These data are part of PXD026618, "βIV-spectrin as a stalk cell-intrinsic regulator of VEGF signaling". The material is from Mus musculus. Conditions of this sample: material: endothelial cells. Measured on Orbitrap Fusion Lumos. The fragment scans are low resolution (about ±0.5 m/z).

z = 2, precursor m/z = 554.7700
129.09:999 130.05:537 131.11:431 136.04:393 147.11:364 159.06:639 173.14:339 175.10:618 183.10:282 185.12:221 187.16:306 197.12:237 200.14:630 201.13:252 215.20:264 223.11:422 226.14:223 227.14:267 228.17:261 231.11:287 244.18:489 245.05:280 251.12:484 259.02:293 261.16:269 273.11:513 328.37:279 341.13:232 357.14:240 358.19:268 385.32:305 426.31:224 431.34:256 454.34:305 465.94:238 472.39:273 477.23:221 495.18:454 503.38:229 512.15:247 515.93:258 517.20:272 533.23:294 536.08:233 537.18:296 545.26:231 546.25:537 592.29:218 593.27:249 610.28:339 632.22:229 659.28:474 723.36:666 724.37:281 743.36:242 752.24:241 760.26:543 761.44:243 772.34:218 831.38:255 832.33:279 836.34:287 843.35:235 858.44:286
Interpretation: SANILDSM[+15.9949]NK
Estimated confidence: secure
Close rivals: none in contention
Molecular formula: C44H77N13O18S
Share of listed intensity explained: 27%
Organism: Mus musculus
Observed mass: 1107.525 Da
Order not shown by the fragments: S1-A2, S7-M8
Assigned peaks: y1-18 129.09; y1 147.11; b2 159.06; y2 261.16; b3 273.11; a4 358.19; y4-18 477.23; y4 495.18; y5-17 593.27; y5 610.28; y6 723.36; y6 M+1 724.37; b8-17 831.38; y7 836.34